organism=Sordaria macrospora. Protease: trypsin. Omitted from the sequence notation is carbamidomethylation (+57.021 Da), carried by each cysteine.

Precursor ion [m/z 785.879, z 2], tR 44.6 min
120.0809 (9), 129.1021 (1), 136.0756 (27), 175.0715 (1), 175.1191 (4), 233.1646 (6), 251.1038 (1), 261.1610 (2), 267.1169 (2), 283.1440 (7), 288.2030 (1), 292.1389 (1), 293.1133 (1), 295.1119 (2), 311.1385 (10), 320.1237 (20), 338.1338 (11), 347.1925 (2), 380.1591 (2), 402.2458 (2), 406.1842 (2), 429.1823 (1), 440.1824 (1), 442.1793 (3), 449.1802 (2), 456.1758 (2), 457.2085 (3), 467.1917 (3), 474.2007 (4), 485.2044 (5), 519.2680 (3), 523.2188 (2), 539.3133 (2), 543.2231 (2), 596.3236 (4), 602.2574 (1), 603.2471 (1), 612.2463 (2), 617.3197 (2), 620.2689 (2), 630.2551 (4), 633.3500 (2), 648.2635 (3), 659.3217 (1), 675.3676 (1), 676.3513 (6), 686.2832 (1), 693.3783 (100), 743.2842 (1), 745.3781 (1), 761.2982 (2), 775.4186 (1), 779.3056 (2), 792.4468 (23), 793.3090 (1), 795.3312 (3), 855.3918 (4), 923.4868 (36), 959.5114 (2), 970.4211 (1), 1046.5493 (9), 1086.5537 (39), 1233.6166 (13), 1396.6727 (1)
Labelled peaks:
175.12,y1
288.20,y2
402.25,y3
596.32,y5
693.38,y6
347.19,y6^2
792.45,y7
923.49,y8
1086.55,y9
1233.62,y10
617.32,y10^2
1396.67,y11
175.07,b2
338.13,b3
485.20,b4
648.26,b5
779.31,b6
676.35,y6-NH3
775.42,y7-NH3
320.12,b3-H2O
467.19,b4-H2O
630.26,b5-H2O
761.30,b6-H2O
457.21,a4
620.27,a5
251.10,int. SY
267.12,int. YM-CO
283.14,int. YF-CO
292.14,int. PGH
295.11,int. YM
311.14,int. YF
406.18,int. PGHN
442.18,int. FYM
474.20,int. YFY
519.27,int. PGHNI
120.08,Imm-F
136.08,Imm-Y
Putative IDs:
1. SSYFYMVPGHNIR (near certain)
Chemical formula: C72H103N19O19S | Calculated monoisotopic mass: 1569.7398 Da | Intensity explained: 87% | Bond coverage: 10 of 12 | From protein: Oxysterol-binding protein (SMACR_02977, A0A8S8ZZK9) | Protein positions: 157-169 | Precursor neutral mass: 1569.743 Da | Residues the ladder does not order: G9-H10